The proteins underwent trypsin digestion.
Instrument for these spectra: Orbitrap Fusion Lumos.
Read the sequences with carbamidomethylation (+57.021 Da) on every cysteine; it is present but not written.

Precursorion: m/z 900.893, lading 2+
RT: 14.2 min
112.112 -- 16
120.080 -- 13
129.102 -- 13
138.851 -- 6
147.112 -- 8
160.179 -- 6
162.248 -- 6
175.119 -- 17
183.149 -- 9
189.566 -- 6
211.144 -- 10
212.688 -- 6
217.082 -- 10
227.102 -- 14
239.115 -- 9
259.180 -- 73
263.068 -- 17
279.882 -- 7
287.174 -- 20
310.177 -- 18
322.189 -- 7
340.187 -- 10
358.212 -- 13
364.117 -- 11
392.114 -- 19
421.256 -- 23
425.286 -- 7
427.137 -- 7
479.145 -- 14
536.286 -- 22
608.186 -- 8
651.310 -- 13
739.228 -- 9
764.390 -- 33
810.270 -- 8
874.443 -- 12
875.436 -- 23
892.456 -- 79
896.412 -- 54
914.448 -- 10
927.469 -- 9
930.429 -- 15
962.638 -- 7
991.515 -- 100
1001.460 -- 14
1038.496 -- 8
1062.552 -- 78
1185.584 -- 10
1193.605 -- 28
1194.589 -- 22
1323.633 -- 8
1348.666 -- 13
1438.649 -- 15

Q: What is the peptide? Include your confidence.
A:
#1 SEM[+15.9949]DEMAVQLDDVFR | 99%

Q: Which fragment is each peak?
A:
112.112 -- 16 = n/a
120.080 -- 13 = Imm-F
129.102 -- 13 = n/a
138.851 -- 6 = n/a
147.112 -- 8 = n/a
160.179 -- 6 = n/a
162.248 -- 6 = n/a
175.119 -- 17 = y1
183.149 -- 9 = n/a
189.566 -- 6 = n/a
211.144 -- 10 = n/a
212.688 -- 6 = n/a
217.082 -- 10 = b2
227.102 -- 14 = n/a
239.115 -- 9 = n/a
259.180 -- 73 = n/a
263.068 -- 17 = M[+15.9949]D internal
279.882 -- 7 = n/a
287.174 -- 20 = n/a
310.177 -- 18 = n/a
322.189 -- 7 = y2
340.187 -- 10 = n/a
358.212 -- 13 = n/a
364.117 -- 11 = b3
392.114 -- 19 = EM[+15.9949]D internal
421.256 -- 23 = y3
425.286 -- 7 = n/a
427.137 -- 7 = n/a
479.145 -- 14 = b4
536.286 -- 22 = y4
608.186 -- 8 = b5
651.310 -- 13 = y5
739.228 -- 9 = b6
764.390 -- 33 = y6
810.270 -- 8 = b7
874.443 -- 12 = y7-H2O
875.436 -- 23 = y7-NH3
892.456 -- 79 = y7
896.412 -- 54 = n/a
914.448 -- 10 = n/a
927.469 -- 9 = n/a
930.429 -- 15 = n/a
962.638 -- 7 = n/a
991.515 -- 100 = y8
1001.460 -- 14 = n/a
1038.496 -- 8 = n/a
1062.552 -- 78 = y9
1185.584 -- 10 = n/a
1193.605 -- 28 = y10
1194.589 -- 22 = n/a
1323.633 -- 8 = n/a
1348.666 -- 13 = n/a
1438.649 -- 15 = n/a

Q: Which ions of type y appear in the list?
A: y1, y2, y3, y4, y5, y6, y7, y8, y9 and y10.

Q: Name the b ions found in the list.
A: b2, b3, b4, b5, b6 and b7.

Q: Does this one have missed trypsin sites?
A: No site was missed.

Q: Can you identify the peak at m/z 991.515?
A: Peak at m/z 991.515, assigned y8: the last 8 residues (VQLDDVFR), charge 1+.